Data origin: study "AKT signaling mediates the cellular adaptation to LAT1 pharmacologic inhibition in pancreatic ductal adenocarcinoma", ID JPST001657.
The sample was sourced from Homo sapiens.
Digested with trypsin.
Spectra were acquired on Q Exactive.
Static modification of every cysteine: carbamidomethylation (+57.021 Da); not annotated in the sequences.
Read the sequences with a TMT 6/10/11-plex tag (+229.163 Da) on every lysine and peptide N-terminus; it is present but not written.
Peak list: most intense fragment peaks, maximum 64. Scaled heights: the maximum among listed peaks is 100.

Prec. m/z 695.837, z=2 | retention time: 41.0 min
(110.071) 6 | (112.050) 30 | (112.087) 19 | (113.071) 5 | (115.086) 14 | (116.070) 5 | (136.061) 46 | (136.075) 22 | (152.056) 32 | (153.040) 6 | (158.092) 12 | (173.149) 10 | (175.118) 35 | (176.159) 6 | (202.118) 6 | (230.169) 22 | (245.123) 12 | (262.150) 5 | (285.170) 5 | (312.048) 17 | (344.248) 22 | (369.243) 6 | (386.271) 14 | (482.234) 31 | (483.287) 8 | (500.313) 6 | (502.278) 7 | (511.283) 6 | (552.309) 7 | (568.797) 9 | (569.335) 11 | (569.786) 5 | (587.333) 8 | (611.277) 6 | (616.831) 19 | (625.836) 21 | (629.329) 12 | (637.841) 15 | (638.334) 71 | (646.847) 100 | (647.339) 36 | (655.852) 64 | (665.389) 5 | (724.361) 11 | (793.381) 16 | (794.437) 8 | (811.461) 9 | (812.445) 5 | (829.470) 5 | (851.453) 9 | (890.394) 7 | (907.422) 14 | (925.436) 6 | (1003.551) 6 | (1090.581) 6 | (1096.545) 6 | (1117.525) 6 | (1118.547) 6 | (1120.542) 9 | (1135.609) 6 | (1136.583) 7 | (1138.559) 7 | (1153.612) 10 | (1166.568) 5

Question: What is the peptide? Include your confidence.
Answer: RNS[Phospho]LEGYSR
Conf.: 0.99
Next best: none in contention

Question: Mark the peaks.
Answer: {"parent-H3PO4++": 646.85, "y1": 175.12, "y4": 482.23, "Imm-Y": 136.08, "whole tag": 230.17, "Imm-R-NH3": 112.09, "y7-H3PO4": 793.38, "y8-H3PO4": 907.42, "b1": 386.27, "y1-NH3": 158.09, "y2-NH3": 245.12, "b3-H3PO4": 569.34, "y6": 724.36, "b5-H3PO4": 811.46, "b2-NH3": 483.29, "y5": 611.28, "b2": 500.31, "y2": 262.15}

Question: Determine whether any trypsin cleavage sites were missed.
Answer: Missed after R1; count 1.

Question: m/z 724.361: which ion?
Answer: m/z 724.361 is assigned as y6, that is, the last 6 residues (LEGYSR), charge 1+.

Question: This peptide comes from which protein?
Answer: Putative RNA-binding protein 15B (RBM15B, Q8NDT2), residues 560 to 568.

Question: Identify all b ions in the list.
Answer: b1 and b2.